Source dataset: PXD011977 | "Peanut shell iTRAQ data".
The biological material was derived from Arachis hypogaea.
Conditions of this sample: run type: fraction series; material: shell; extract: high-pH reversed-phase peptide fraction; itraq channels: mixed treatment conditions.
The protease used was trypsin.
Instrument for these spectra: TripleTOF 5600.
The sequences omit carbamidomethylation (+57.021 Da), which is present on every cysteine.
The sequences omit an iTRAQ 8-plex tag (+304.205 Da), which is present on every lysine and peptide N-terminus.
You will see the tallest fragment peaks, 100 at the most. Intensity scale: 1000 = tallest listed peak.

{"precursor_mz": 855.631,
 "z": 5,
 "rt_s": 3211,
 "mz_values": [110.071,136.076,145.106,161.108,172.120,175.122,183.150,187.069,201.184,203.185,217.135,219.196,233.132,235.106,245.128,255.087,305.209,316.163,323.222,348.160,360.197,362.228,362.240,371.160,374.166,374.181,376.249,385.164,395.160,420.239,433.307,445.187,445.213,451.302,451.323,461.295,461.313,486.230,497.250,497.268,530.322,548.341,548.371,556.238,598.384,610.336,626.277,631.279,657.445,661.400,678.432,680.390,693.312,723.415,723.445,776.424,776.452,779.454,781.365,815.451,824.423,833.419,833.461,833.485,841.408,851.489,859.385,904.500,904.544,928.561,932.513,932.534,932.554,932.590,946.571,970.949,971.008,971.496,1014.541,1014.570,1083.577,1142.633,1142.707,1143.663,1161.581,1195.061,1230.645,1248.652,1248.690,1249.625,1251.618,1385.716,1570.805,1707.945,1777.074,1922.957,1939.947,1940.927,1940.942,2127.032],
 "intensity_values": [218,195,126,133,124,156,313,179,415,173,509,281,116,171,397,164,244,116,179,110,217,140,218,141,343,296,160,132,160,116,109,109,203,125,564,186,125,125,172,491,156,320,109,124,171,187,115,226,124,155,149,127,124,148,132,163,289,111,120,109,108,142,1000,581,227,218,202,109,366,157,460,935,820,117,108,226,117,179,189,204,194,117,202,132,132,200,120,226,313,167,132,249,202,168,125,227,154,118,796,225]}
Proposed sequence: GVSIDGVPLPFEAGEIDFGEPGTN[+0.9840]GQHSFYQLIHQGR, 85% or something unlisted, 15%
PTMs: deamidation on N24; Theoretical neutral mass: 4273.1023 Da; Explained intensity: 38%; Bond coverage: 20 of 36; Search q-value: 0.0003; Precursor neutral mass: 4273.119 Da; Residues the ladder does not order: I4-D5, P8-E15, D17-F18, G19-E20, P21-N24, G25-Q26, S28-F29, Q35-G36
Peak labels:
175.122 → y1
360.197 → y3
497.250 → y4
610.336 → y5
723.415 → y6
851.489 → y7
1014.541 → y8
1248.652 → y10
1385.716 → y11
1570.805 → y13
1940.942 → y17
2127.032 → y19
1195.061 → y21++
1251.618 → y22++
362.240 → b1
461.295 → b2
548.341 → b3
776.452 → b5
833.461 → b6
932.534 → b7
1230.645 → y10-H2O
1922.957 → y17-H2O
530.322 → b3-H2O
815.451 → b6-H2O
433.307 → a2
904.544 → a7
371.160 → internal-PGTN[+0.9840]
445.213 → internal-PFEA
556.238 → internal-PGTN[+0.9840]GQ
631.279 → internal-PFEAGE
110.071 → imm. H
136.076 → imm. Y